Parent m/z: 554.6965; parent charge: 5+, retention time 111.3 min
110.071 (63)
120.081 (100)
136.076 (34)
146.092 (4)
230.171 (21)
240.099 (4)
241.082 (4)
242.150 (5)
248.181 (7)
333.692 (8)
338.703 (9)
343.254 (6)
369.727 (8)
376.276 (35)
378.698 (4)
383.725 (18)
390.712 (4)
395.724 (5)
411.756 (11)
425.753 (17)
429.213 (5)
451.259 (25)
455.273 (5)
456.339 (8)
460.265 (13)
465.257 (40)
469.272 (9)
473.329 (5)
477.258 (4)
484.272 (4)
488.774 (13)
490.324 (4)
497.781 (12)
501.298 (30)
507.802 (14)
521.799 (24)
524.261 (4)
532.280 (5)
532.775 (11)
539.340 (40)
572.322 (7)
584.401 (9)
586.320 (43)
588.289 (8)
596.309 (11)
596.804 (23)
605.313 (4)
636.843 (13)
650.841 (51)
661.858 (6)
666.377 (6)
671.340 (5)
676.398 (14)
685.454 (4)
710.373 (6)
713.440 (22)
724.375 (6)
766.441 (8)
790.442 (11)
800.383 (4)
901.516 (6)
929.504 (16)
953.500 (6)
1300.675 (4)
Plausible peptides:
* (tmt)-RDPPAYIEEFLQQYNHYK(tmt): 0.99
PTMs: a TMT 6/10/11-plex tag on the N-terminus and a TMT 6/10/11-plex tag on K18
Theoretical neutral mass: 2768.4328 Da
Intensity explained: 69%
Cleavages seen: 13 of 17
Protein match: Protein SDA1 homolog (SDAD1, Q9NVU7)
Protein positions: 22-39
Fragment annotation:
110.071 (63) [imm. H]
120.081 (100) [imm. F]
136.076 (34) [imm. Y]
146.092 (4) [n/a]
230.171 (21) [intact tag]
240.099 (4) [n/a]
241.082 (4) [n/a]
242.150 (5) [b2-H2O++]
248.181 (7) [n/a]
333.692 (8) [n/a]
338.703 (9) [y3++]
343.254 (6) [n/a]
369.727 (8) [n/a]
376.276 (35) [y1]
378.698 (4) [n/a]
383.725 (18) [b5++]
390.712 (4) [n/a]
395.724 (5) [y4++]
411.756 (11) [n/a]
425.753 (17) [n/a]
429.213 (5) [int(PPAY)]
451.259 (25) [n/a]
455.273 (5) [n/a]
456.339 (8) [n/a]
460.265 (13) [n/a]
465.257 (40) [b6++]
469.272 (9) [n/a]
473.329 (5) [n/a]
477.258 (4) [y5++]
484.272 (4) [b2-NH3]
488.774 (13) [n/a]
490.324 (4) [n/a]
497.781 (12) [n/a]
501.298 (30) [b2]
507.802 (14) [n/a]
521.799 (24) [b7++]
524.261 (4) [n/a]
532.280 (5) [n/a]
532.775 (11) [y6-NH3++]
539.340 (40) [y2]
572.322 (7) [n/a]
584.401 (9) [n/a]
586.320 (43) [b8++]
588.289 (8) [n/a]
596.309 (11) [n/a]
596.804 (23) [y7-NH3++]
605.313 (4) [y7++]
636.843 (13) [n/a]
650.841 (51) [b9++]
661.858 (6) [y8++]
666.377 (6) [n/a]
671.340 (5) [int(PPAYIE)]
676.398 (14) [y3]
685.454 (4) [n/a]
710.373 (6) [n/a]
713.440 (22) [n/a]
724.375 (6) [b10++]
766.441 (8) [b5]
790.442 (11) [y4]
800.383 (4) [n/a]
901.516 (6) [a6]
929.504 (16) [b6]
953.500 (6) [y5]
1300.675 (4) [b9]

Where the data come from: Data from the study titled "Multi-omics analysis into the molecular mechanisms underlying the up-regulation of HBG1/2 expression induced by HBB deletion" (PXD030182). The sample is from Homo sapiens. The study asks how homozygous knockout of HBB in the human erythroid progenitor cell line HUDEP2 leads to up-regulation of HBG1/2 (fetal globin). Wild-type and HBB-knockout cells (three biological replicates each) were compared by ATAC-seq, RNA-seq, TMT-labelled proteomics and TiO2-enriched phosphoproteomics. The protease here was trypsin. Mass spectrometer LTQ Orbitrap, fragmentation HCD.